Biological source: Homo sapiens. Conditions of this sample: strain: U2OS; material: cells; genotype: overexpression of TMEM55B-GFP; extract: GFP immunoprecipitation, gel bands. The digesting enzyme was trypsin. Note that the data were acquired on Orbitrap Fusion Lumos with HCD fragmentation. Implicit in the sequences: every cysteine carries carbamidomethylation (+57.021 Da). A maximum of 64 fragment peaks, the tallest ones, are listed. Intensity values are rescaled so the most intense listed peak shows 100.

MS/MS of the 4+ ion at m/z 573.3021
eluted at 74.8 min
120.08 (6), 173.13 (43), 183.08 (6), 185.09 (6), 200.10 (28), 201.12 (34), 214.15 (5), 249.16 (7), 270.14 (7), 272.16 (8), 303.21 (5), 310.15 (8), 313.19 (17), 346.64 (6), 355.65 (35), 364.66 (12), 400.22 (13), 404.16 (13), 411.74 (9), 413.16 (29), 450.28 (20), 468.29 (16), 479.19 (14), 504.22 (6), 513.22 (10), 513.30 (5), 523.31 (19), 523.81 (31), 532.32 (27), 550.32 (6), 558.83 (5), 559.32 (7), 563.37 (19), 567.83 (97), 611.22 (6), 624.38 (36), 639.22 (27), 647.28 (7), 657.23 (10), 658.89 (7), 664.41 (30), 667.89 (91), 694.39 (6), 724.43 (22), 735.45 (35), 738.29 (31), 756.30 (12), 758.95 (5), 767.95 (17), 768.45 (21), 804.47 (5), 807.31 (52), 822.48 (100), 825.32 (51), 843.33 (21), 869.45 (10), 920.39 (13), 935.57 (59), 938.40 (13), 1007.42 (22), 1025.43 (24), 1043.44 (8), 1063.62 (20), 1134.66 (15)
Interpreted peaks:
m/z 303.21: y2 +RK
m/z 450.28: y3 +F
m/z 563.37: y4 +I
m/z 664.41: y5 +T
m/z 735.45: y6 +A
m/z 822.48: y7 +S
m/z 411.74: y7^2
m/z 935.57: y8 +L
m/z 468.29: y8^2
m/z 1063.62: y9 +Q
m/z 532.32: y9^2
m/z 1134.66: y10 +A
m/z 567.83: y10^2
m/z 624.38: y11^2 +L
m/z 667.89: y12^2 +S
m/z 724.43: y13^2 +L
m/z 767.95: y14^2 +S
m/z 657.23: b5
m/z 756.30: b6 +V
m/z 843.33: b7 +S
m/z 1043.44: b9 +LS
m/z 804.47: y7-18
m/z 523.31: y9-18^2
m/z 523.81: y9-17^2
m/z 558.83: y10-18^2
m/z 559.32: y10-17^2
m/z 658.89: y12-18^2
m/z 758.95: y14-18^2
m/z 479.19: b4-18
m/z 639.22: b5-18
m/z 738.29: b6-18
m/z 825.32: b7-18
m/z 413.16: b7-18^2
m/z 938.40: b8-18
m/z 1025.43: b9-18
m/z 513.22: b9-18^2
m/z 173.13: SL-28 internal
m/z 200.10: AQ internal
m/z 201.12: SL internal
m/z 272.16: SLA internal
m/z 313.19: LAQ internal
m/z 400.22: SLAQ internal
m/z 120.08: immonium F
m/z 768.45: y14^2 iso1
Peptide call: ETEHCVSLSLAQLSATIFRK
Estimated confidence: high, 99%
Other candidates: nothing close
PTMs: only the fixed ones
Error: +0.3 ppm
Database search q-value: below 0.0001
Source protein: Importin-4 (IPO4, Q8TEX9)
Neutral mass: 2289.179 Da
Order not fixed by the main ion series: E1-C5, R19-K20